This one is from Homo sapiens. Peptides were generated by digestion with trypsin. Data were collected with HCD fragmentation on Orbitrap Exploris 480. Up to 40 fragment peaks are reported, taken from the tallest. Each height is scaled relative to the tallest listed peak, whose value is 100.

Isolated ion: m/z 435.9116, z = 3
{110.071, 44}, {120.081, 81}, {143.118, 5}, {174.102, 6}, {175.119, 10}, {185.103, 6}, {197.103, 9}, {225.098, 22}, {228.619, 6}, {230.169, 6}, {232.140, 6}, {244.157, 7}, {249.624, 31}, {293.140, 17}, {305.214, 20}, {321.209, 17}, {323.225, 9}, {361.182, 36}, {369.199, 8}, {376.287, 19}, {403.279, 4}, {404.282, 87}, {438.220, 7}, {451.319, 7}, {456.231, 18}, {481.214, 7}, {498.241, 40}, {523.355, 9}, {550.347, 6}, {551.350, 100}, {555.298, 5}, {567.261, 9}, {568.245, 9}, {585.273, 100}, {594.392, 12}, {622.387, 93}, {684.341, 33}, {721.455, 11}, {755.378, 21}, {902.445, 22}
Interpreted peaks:
110.07: imm. H
120.08: imm. F
197.10: internal SH-CO
225.10: internal SH
249.62: y4^2
293.14: y5^2
305.21: intact tag
361.18: y3
376.29: a1
404.28: b1
438.22: internal SHGR
481.21: y4-NH3
498.24: y4
523.36: a2
551.35: b2
567.26: y5-H2O
568.25: y5-NH3
585.27: y5
594.39: a3
622.39: b3
684.34: y6
721.46: b4
755.38: y7
902.45: y8
ID: (+304.21)-VFAVSHGRE 99%
PTMs: a TMTpro tag on the N-terminus
Chemical formula: C52[13C]7H93N15[15N]2O16
Source protein: Fibronectin (FN1, P02751)
Organism: Homo sapiens